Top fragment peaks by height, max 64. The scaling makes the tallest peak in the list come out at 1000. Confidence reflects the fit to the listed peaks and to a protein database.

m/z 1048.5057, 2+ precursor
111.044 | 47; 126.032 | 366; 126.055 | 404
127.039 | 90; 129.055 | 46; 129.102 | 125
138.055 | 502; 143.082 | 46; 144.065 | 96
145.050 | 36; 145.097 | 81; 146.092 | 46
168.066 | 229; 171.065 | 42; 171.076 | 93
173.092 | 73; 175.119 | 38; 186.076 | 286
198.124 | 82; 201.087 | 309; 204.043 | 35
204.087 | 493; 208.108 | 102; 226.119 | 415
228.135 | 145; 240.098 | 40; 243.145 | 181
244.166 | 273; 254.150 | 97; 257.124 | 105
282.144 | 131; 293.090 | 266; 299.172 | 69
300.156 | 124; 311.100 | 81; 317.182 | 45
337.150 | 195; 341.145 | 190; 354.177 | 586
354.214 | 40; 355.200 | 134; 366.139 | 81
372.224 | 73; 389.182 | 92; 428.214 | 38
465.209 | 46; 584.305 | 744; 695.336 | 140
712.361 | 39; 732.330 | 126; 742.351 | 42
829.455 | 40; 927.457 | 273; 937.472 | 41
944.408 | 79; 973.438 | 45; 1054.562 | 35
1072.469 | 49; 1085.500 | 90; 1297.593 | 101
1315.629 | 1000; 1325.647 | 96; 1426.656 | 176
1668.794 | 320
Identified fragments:
  244.17 y2 +PK
  372.22 y3 +Q
  584.31 y5 +PD
  712.36 y6 +Q
  927.46 y8 +SQ
  1315.63 y11 +PYQ
  1668.79 y14 +PQQ
  201.09 b2 +EA
  300.16 b3 +V
  428.21 b4 +Q
  129.10 y1-18
  354.21 y3-18
  355.20 y3-17
  695.34 y6-17
  1426.66 y12-17
  282.14 b3-18
  173.09 a2
  299.17 internal AVQ
  341.15 internal QPD
  354.18 internal QPQ
  389.18 internal QPY
  732.33 internal PYQSQQ
  742.35 internal PQQPYQ
Possible peptides:
1. EAVQPQQPYQSQQPDQPK: 99%
Molecular formula: C90H138N26O32; Calculated monoisotopic mass: 2094.9970 Da; Precursor mass error: -0.1 ppm; Bond coverage: 9 of 17; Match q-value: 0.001; Order taken from the database: E1-A2, P5-Q7, P8-Q10, S11-Q12, P14-D15, P17-K18

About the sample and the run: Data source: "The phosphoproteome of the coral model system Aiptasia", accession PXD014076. The sample analysed here came from Exaiptasia diaphana. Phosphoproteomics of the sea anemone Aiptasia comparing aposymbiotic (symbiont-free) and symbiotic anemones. The sample: material: whole anemones; extract: TiO2 phosphopeptide enrichment after high pH fractionation. Digested with trypsin. Processing: isotope clusters collapsed and converted to charge 1; other peaks left as measured.